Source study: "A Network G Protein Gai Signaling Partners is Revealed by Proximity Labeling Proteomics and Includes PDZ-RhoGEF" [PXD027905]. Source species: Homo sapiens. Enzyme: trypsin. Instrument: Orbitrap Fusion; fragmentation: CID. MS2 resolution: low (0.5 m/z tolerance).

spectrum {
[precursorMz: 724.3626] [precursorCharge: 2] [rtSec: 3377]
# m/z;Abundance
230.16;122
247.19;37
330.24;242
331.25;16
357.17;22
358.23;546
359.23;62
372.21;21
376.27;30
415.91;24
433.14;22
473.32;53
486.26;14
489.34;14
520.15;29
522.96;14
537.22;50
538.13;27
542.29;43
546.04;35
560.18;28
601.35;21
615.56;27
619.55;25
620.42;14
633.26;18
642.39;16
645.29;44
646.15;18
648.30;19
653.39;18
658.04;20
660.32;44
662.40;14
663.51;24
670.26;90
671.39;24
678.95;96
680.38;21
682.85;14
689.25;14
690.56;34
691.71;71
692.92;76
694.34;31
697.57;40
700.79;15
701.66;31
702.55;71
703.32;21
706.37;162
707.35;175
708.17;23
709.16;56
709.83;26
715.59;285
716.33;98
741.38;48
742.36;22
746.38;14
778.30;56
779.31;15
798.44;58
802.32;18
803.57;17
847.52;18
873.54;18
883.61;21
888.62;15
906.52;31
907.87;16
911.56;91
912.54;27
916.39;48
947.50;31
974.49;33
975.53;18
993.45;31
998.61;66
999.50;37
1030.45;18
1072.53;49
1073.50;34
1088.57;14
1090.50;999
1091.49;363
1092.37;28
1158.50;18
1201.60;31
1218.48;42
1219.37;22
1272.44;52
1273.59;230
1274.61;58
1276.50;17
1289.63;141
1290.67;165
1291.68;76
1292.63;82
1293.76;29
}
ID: (tmt)-QPSQAGLSC(cam)DR
Estimated probability: 0.99
Lower-ranked matches: -
Modifications: a TMT 6/10/11-plex tag on the N-terminus and carbamidomethylation on C9 | Chemical formula: C55[13C]4H99N18[15N]O21S | Calculated mass: 1446.7088 Da | Precursor mass error: +1.3 ppm | Bond coverage: 9 of 10 | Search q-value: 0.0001 | Taxon: Homo sapiens | Observed mass: 1446.711 Da | Stretches of unproven order: C9-D10
Identified fragments: 330.24 -> a(1), 358.23 -> b(1), 359.23 -> b(1) isotope, 433.14 -> y(3)-NH3, 520.15 -> y(4)-NH3, 537.22 -> y(4), 542.29 -> b(3), 670.26 -> b(4), 671.39 -> b(4) isotope, 707.35 -> y(6), 708.17 -> y(6) isotope, 715.59 -> p-H2O++, 716.33 -> p-NH3++, 741.38 -> b(5), 742.36 -> b(5) isotope, 778.30 -> y(7), 779.31 -> y(7) isotope, 798.44 -> b(6), 906.52 -> y(8), 911.56 -> b(7), 912.54 -> b(7) isotope, 993.45 -> y(9), 998.61 -> b(8), 999.50 -> b(8) isotope, 1072.53 -> y(10)-H2O, 1090.50 -> y(10), 1091.49 -> y(10) isotope, 1273.59 -> b(10), 1274.61 -> b(10) isotope